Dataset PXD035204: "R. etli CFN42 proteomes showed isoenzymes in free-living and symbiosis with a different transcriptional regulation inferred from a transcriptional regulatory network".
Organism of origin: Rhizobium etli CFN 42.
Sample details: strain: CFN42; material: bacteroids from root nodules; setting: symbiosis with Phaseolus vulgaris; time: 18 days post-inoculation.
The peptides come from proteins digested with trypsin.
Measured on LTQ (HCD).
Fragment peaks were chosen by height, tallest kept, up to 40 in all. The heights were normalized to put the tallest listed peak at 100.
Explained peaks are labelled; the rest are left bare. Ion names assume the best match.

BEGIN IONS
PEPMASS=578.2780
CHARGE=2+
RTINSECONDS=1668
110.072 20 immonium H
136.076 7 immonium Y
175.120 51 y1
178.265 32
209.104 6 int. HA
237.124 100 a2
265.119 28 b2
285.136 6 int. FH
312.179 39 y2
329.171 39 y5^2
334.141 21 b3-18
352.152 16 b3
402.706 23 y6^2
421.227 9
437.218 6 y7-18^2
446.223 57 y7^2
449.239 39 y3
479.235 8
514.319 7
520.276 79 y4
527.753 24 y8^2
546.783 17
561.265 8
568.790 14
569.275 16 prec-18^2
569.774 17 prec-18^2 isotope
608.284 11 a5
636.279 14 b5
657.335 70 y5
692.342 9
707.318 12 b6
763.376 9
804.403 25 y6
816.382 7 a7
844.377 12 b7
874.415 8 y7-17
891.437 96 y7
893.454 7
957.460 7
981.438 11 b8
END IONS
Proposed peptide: TYSFHAHHR
Confidence: confident
PTMs: none | Calculated mass: 1154.5370 Da | Error: +3.9 ppm | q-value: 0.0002 | From protein: Probable transcriptional regulator protein, AraC family (RHE_PE00159, Q2K0F2) | Precursor neutral mass: 1154.541 Da | Order taken from the database: none